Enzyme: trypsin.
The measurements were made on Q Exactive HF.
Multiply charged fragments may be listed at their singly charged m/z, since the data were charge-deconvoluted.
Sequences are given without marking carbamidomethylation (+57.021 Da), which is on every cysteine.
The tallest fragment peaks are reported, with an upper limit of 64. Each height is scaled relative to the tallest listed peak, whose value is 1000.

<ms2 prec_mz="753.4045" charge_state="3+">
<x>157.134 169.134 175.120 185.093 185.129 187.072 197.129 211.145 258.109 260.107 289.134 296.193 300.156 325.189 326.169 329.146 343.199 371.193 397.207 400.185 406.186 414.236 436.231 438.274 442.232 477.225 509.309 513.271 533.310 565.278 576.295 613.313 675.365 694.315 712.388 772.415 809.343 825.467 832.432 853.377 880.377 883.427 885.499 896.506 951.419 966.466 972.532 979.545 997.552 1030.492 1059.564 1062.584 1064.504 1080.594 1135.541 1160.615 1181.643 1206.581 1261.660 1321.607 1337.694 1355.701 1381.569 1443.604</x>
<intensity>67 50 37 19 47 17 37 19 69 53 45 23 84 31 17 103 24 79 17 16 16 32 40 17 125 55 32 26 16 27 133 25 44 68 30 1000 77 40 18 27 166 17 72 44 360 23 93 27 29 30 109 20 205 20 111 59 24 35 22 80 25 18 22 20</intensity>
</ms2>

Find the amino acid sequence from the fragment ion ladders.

The precursor ion (m/z 753.4045, charge 3+) has a neutral mass of 2257.192 Da.

Stepping through the y ions from the C-terminus, beginning from water plus a proton (19.018):
y1 175.120: +156.102 = R
y3 406.186: +231.066 = a gap that could be A + C(+57.02)
y4 477.225: +71.039 = A
y5 576.295: +99.070 = V
y6 675.365: +99.070 = V
y7 772.415: +97.050 = P
y8 885.499: +113.084 = L/I
y9 972.532: +87.033 = S
y10 1059.564: +87.032 = S
y11 1160.615: +101.051 = T
y12 1261.660: +101.045 = T
MH+ - last y ion: 996.54 = a gap, left open

Starting from a proton (1.007), the b series reads from the N-terminus:
b2 260.107: +259.100 = a gap that could be C(+57.02) + V, or M + Q
b 613.313: +353.206 = a gap, left open
b 712.388: +99.075 = V
b 825.467: +113.079 = L/I
b 896.506: +71.039 = A
b 997.552: +101.046 = T

Sequence with mass gaps: (259.100 Da)(353.206 Da)VLATTTSSLPVVA(231.066 Da)R. Read L as L or I.

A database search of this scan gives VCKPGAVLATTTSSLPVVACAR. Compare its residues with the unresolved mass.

259.100 = VC(+57.02) (calculated 259.099)
353.206 = KPGA (calculated 353.206)
231.066 = C(+57.02)A (calculated 231.068)
Its calculated mass is 2257.192 Da, and the precursor gives 2257.192.

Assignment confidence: 0.99
Ion assignments: y7 at 772.415 | y5 at 576.295 | y10 at 1059.564 | y9 at 972.532 | y8 at 885.499 | int LA-CO at 157.134 | y11 at 1160.615 | y4 at 477.225 | b2 at 260.107 | int PV-CO at 169.134 | int LA at 185.129 | int CK at 289.134 | y6 at 675.365 | b9 at 896.506 | b8 at 825.467 | y1 at 175.120 | int PV at 197.129 | int PGAVLA at 509.309 | int PGAV at 325.189 | b7 at 712.388 | b10 at 997.552 | b10-H2O at 979.545 | b6 at 613.313 | b12-H2O at 1181.643 | y12 at 1261.660 | b11-H2O at 1080.594 | int LP at 211.145 | b14-H2O at 1355.701 | int PGAVL at 438.274 | y3 at 406.186